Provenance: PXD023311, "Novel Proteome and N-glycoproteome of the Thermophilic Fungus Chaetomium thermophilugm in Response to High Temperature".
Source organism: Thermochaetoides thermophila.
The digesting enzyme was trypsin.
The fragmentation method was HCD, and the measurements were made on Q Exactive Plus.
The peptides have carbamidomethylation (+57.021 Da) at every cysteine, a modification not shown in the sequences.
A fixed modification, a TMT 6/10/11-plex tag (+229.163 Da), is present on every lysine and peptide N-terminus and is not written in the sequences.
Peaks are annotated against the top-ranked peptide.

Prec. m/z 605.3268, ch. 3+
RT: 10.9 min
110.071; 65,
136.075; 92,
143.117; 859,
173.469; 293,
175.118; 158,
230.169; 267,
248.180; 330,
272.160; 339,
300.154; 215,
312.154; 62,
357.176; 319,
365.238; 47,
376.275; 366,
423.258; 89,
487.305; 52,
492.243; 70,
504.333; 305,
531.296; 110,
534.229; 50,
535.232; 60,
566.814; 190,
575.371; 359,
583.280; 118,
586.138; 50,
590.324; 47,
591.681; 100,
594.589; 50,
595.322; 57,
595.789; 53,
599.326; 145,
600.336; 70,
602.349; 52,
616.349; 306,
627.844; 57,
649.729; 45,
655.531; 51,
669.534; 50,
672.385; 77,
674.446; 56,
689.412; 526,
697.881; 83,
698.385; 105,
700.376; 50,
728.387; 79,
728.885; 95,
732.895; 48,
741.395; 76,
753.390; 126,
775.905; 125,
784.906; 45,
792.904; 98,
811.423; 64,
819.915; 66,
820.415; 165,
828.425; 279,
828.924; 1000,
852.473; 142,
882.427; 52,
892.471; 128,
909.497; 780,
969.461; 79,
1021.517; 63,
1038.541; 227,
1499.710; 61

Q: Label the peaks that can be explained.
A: 175.118 is y1 +R, 583.280 is y5, 753.390 is y7 +AV, 882.427 is y8 +E, 969.461 is y9 +S, 728.387 is y11++ +KE, 423.258 is b3++ +EKE, 531.296 is b5++ +SE, 566.814 is b6++ +A, 616.349 is b7++ +V, 697.881 is b8++ +Y, 741.395 is b9++ +S, 784.906 is b10++ +S, 775.905 is b10-H2O++, 811.423 is b11-H2O++, 599.326 is prec-H2O+++, 136.075 is imm(Y), 230.169 is intact tag, 698.385 is b8++ isotope, 728.885 is y11++ isotope

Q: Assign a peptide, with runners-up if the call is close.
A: EKESEAVYSSAR (very high, 99%)